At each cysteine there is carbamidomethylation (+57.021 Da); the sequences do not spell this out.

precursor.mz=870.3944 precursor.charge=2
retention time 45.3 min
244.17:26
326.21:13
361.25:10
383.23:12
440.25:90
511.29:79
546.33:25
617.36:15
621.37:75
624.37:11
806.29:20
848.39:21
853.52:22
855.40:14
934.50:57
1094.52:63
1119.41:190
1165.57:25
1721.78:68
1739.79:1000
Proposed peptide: [Formyl]-RCETACPTDFLSVR
Confidence: 35%
Annotation: 621.37 y5 | 934.50 y8 | 1094.52 y9 | 1165.57 y10 | 806.29 b6 | 1119.41 b9 | 1739.79 parent

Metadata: organism=Chlamydomonas reinhardtii. Recorded for this sample: material: cells, membrane-enriched pellet; treatment: UV-B; time: 16 h; medium: High Salt Medium. Enzyme: trypsin. The mass spectrometer used for acquisition was Q Exactive HF.